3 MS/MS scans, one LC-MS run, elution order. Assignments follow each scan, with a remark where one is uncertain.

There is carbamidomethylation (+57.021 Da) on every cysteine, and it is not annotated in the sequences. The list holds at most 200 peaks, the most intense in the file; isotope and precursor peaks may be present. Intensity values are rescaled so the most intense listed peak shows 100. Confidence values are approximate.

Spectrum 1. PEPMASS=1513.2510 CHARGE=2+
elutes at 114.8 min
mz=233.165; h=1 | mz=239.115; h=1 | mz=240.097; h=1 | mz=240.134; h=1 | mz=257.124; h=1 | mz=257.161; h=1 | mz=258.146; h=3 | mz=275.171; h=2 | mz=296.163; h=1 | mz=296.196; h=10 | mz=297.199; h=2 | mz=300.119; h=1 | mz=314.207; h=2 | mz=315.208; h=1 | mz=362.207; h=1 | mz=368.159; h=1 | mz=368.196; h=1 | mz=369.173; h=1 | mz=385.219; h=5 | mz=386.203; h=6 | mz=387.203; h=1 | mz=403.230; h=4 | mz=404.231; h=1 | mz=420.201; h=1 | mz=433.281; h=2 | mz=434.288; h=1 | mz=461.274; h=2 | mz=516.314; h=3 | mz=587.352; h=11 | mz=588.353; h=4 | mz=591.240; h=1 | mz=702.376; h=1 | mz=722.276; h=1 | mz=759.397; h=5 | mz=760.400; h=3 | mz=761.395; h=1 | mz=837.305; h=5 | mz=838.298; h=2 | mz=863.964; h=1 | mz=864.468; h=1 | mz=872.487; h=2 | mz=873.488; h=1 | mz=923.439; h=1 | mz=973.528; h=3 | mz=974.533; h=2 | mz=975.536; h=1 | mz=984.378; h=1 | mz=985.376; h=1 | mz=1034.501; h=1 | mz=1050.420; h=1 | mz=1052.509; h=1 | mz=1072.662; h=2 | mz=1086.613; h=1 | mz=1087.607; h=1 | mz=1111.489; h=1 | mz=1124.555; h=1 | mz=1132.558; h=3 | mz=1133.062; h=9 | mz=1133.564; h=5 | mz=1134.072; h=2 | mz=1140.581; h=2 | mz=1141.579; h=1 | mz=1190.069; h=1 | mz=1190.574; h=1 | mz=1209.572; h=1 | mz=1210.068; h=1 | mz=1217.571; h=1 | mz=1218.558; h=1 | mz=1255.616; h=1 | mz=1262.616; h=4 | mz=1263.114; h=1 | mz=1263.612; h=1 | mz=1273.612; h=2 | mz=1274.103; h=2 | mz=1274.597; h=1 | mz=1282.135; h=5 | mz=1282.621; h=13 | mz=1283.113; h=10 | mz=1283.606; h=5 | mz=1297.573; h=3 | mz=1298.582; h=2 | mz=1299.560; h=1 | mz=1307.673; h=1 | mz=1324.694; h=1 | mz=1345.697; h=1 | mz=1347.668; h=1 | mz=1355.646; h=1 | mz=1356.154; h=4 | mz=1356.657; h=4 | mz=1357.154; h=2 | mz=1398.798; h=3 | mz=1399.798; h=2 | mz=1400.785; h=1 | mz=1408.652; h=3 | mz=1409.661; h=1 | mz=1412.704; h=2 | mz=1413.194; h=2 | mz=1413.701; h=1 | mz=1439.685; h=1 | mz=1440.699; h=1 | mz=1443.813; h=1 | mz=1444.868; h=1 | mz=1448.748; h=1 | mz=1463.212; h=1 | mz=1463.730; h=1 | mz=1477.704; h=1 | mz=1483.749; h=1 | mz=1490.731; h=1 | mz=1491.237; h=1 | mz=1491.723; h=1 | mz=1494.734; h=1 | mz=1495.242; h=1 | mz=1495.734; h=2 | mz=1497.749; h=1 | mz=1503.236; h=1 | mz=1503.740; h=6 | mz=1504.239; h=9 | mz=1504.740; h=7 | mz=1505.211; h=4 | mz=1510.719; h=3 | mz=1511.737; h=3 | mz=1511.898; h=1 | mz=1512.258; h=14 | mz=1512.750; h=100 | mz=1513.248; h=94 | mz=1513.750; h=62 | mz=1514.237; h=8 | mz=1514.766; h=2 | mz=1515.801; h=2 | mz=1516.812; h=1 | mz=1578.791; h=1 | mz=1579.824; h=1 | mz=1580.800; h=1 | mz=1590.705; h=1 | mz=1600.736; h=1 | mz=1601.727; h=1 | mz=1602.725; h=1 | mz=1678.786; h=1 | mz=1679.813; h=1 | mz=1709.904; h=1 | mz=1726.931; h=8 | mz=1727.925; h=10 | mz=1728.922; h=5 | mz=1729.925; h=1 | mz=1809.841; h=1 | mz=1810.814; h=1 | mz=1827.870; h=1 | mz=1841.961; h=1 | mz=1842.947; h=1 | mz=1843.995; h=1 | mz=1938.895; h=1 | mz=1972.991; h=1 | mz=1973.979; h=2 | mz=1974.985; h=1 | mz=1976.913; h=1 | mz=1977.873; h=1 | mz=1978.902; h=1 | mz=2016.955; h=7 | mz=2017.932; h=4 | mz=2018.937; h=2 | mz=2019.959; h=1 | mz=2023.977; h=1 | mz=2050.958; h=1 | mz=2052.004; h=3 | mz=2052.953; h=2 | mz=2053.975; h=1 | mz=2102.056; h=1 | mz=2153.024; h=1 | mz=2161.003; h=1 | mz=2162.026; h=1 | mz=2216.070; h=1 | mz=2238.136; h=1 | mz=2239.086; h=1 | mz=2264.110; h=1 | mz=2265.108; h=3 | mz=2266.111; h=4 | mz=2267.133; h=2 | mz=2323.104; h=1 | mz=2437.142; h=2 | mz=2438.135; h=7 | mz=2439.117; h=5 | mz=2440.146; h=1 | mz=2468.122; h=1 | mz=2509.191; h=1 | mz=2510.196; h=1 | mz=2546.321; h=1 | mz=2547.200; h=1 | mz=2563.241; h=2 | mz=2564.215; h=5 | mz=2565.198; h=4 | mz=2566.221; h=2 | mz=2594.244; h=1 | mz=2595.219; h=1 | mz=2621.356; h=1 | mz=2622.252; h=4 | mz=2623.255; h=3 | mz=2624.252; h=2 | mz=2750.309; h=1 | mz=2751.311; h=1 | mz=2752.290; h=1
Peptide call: VTLFPSDYQMDGRPAMQ[Deamidated]ITLGDAIQQK as its M+1 isotope
Est. probability: 80%
Could also be: VTLFPSDYQMDGRPAMQITLGDAIQQK as its M+2 isotope (10%)
Deamidation and a 13C precursor both add about 1 Da.
Peak assignments under the best match: 1512.75 is precursor++, 1513.25 is precursor++ isotope, 1513.75 is precursor++ 2nd isotope, 1282.62 is y23++, 587.35 is y5+, 296.20 is b3-H2O+, 1727.93 is y16+, 1283.11 is y23++ isotope, 1133.06 is y20++, 1504.24 is precursor-H2O++ isotope, 1504.74 is precursor-H2O++ 2nd isotope, 2438.14 is b22+, 1503.74 is precursor-H2O++, 386.20 is y3-NH3+, 2564.22 is y23+, 759.40 is y7+, 1283.61 is y23++ 2nd isotope, 1133.56 is y20++ isotope, 385.22 is y3-H2O+, 1728.92 is y16+ isotope, 403.23 is y3+, 2565.20 is y23+ isotope, 1356.15 is y24++, 1356.66 is y24++ isotope, 588.35 is y5+ isotope, 2622.25 is b24+, 2266.11 is y20+ isotope, 973.53 is y9+, 1510.72 is b13+, 760.40 is y7+ isotope, 2623.26 is b24+ isotope, 1297.57 is b11+, 258.15 is y2-NH3+, 516.31 is y4+, 2265.11 is y20+, 433.28 is a4+, 1357.15 is y24++ 2nd isotope, 1274.10 is y23-H2O++ isotope, 974.53 is y9+ isotope, 275.17 is y2+, 1413.19 is y25++ isotope, 314.21 is b3+, 1298.58 is b11+ isotope, 2267.13 is y20+ 2nd isotope, 1412.70 is y25++, 1134.07 is y20++ 2nd isotope, 1273.61 is y23-H2O++, 2566.22 is y23+ 2nd isotope, 872.49 is y8+, 461.27 is b4+, 1973.98 is y18+, 297.20 is b3-H2O+ isotope, 2624.25 is b24+ 2nd isotope, 300.12 is internal PSD, 864.47 is y16++, 257.12 is internal QQ, 1413.70 is y25++ 2nd isotope, 1274.60 is y23-H2O++ 2nd isotope, 1678.79 is b15+, 1842.95 is y17+, 387.20 is y3-NH3+ isotope, 1463.21 is y26++, 923.44 is b8+, 257.16 is y2-H2O+, 2510.20 is b23+ isotope, 591.24 is internal PSDYQ, 2547.20 is y23-NH3+, 702.38 is y6+, 2509.19 is b23+, 1086.61 is y10+, 873.49 is y8+ isotope, 2153.02 is b19+, 1034.50 is b9-NH3+, 1974.99 is y18+ isotope, 362.21 is internal TLF, 2750.31 is b25+, 2751.31 is b25+ isotope, 1809.84 is b16+, 1709.90 is y16-H2O+, 1439.69 is b26++, 2102.06 is y19+, 1729.93 is y16+ 2nd isotope, 434.29 is a4+ isotope, 1497.75 is y14-NH3+, 1938.90 is b17+, 1590.71 is b14-NH3+, 404.23 is y3+ isotope, 2323.10 is b21+, 1087.61 is y10+ isotope, 1124.56 is b20-H2O++, 315.21 is b3+ isotope, 975.54 is y9+ 2nd isotope

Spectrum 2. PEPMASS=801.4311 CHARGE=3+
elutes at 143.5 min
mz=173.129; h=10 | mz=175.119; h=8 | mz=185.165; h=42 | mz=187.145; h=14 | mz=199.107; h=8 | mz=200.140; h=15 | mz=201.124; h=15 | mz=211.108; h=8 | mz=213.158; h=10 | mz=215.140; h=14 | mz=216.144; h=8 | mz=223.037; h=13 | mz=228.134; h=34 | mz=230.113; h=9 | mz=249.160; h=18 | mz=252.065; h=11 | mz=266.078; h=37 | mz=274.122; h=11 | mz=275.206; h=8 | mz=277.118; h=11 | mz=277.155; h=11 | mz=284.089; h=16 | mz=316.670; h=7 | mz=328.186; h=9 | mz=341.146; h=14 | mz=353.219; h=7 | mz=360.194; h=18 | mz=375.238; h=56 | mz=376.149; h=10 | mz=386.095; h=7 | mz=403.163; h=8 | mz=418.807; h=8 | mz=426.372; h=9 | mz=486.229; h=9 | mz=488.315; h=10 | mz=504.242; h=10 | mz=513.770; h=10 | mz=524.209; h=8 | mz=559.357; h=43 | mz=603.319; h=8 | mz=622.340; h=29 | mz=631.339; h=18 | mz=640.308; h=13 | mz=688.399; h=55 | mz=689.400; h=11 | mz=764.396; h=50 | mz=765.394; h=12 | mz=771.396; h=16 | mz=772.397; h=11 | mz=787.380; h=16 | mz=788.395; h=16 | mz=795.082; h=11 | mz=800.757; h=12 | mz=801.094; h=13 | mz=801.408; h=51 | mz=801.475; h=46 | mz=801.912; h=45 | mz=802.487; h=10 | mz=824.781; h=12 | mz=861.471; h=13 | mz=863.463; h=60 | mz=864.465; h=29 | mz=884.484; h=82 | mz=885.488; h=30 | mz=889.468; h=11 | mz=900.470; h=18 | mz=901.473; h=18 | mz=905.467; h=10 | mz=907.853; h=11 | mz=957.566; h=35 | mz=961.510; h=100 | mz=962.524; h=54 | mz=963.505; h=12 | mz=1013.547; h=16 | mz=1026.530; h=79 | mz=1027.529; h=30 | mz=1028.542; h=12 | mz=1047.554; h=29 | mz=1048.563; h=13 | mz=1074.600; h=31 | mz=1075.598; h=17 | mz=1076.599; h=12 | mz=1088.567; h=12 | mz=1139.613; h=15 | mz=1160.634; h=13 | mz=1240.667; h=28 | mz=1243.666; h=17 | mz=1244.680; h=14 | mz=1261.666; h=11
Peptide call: SEADRVLIYLTLYVSECLKK as its M+2 isotope
Est. probability: 90%
Could also be: none in contention
Peak assignments: 884.48 is b8+, 1026.53 is y8+, 863.46 is y7+, 764.40 is y6+, 1027.53 is y8+ isotope, 885.49 is b8+ isotope, 1047.55 is b9+, 864.47 is y7+ isotope, 622.34 is b11-H2O++, 1240.67 is y10+, 631.34 is b11++, 1243.67 is b11-H2O+, 771.40 is b7+, 1139.61 is y9+, 640.31 is b6-H2O+, 1160.63 is b10+, 1048.56 is b9+ isotope, 765.39 is y6+ isotope, 1261.67 is b11+, 772.40 is b7+ isotope, 795.08 is precursor-NH3+++, 513.77 is y8++, 403.16 is internal ECL, 275.21 is y2+

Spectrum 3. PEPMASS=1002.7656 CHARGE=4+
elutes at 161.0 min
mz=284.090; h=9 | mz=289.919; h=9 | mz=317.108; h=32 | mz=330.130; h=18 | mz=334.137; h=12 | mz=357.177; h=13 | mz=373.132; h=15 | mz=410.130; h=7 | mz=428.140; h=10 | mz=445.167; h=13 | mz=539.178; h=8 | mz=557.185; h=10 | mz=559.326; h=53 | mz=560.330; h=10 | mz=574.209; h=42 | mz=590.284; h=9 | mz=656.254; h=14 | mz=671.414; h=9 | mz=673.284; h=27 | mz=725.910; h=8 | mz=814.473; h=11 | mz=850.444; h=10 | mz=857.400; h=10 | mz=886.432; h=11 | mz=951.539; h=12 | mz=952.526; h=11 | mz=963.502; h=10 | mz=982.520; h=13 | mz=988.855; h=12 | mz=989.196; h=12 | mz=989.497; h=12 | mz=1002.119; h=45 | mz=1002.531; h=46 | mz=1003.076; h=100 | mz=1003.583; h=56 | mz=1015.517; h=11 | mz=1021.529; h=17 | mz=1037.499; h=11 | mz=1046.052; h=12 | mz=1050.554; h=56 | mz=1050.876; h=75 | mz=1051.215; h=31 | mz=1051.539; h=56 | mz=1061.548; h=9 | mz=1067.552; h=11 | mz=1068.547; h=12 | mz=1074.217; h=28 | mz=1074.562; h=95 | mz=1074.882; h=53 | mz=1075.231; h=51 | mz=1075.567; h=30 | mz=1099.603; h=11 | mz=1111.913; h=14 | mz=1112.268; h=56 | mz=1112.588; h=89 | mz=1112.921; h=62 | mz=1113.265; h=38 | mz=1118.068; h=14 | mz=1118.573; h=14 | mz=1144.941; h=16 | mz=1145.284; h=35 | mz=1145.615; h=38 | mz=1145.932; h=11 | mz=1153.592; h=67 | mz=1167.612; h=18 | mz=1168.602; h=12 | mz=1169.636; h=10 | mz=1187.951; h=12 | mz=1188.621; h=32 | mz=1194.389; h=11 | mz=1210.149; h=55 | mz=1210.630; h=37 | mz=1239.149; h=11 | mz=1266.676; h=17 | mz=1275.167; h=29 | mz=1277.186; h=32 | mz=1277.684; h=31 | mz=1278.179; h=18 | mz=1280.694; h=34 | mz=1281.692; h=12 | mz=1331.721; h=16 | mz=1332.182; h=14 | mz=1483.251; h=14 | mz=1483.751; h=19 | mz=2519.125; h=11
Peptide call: SNDQEVLASVCAAIANIAKDEENLAVITDHGVVPMLAK as its M+2 isotope
Est. probability: 75%
Could also be: SNDQEVLASVCAAIAN[Deamidated]IAKDEENLAVITDHGVVPMLAK as its M+1 isotope (5%); SNDQEVLASVCAAIANIAKDEEN[Deamidated]LAVITDHGVVPMLAK as its M+1 isotope (5%)
Deamidation and a 13C precursor both add about 1 Da.
Peak assignments under the best match: 1050.55 is y30+++, 559.33 is y5+, 574.21 is b5+, 1145.62 is y33+++ 2nd isotope, 1145.28 is y33+++ isotope, 1280.69 is y12+, 317.11 is b3+, 1074.22 is y31+++, 673.28 is b6+, 1167.61 is y11+, 1021.53 is y29+++, 1144.94 is y33+++, 373.13 is internal DQE, 1111.91 is y32+++, 656.25 is b6-NH3+, 445.17 is b4+, 357.18 is internal QEV, 1187.95 is y34+++, 951.54 is y9+, 1281.69 is y12+ isotope, 814.47 is y8+, 1239.15 is y23++, 557.19 is b5-NH3+, 428.14 is b4-NH3+, 560.33 is y5+ isotope, 857.40 is b8+, 725.91 is y14++

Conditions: Taxonomy: Nematostella vectensis. Proteolytic enzyme: trypsin. Instrument and fragmentation method: Q Exactive, HCD.